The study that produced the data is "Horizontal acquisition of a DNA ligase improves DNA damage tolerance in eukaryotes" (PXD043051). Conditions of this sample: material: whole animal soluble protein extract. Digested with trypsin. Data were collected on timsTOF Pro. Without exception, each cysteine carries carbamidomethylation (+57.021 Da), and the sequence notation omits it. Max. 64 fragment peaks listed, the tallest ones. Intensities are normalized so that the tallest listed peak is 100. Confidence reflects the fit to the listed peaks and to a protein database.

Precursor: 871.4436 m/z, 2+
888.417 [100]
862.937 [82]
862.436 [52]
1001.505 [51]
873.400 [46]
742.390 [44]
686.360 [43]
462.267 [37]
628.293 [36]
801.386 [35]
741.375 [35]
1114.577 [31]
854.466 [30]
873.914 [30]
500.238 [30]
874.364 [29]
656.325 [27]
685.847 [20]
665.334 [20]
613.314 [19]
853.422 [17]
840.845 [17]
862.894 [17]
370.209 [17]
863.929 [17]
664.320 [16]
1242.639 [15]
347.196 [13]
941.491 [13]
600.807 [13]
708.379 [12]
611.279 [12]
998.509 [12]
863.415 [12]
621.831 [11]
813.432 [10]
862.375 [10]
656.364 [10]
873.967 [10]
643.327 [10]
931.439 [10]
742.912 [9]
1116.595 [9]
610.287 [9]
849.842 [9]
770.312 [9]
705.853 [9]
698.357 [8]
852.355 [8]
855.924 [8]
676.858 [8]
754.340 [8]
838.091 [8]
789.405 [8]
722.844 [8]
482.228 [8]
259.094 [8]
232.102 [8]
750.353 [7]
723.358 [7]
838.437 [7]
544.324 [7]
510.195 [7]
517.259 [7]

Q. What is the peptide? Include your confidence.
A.
#1 EELQQLLSHSDISSR (confidence 0.99)

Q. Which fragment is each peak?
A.
259.094 → b2
370.209 → int. LQQ
462.267 → y4
482.228 → b4-H2O
500.238 → b4
610.287 → b5-H2O
611.279 → b5-NH3
613.314 → y11-NH3²⁺
621.831 → y11²⁺
628.293 → b5
664.320 → y6
676.858 → y12-H2O²⁺
685.847 → y12²⁺
723.358 → b6-H2O
741.375 → b6
742.390 → y13²⁺
801.386 → y7
854.466 → b7
862.436 → parent-H2O²⁺
862.937 → parent-NH3²⁺
888.417 → y8
941.491 → b8
1001.505 → y9
1114.577 → y10
1242.639 → y11

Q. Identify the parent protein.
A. ADP-ribosylation factor-like protein 6 (XAT740_LOCUS58196, A0A816G156, Adineta ricciae), residues 107 to 121.

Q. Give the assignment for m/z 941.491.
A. The peak at m/z 941.491 is b8: the first 8 residues (EELQQLLS), charge 1+.

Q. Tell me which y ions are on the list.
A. y4, y6, y7, y8, y9, y10, y11, y12 and y13.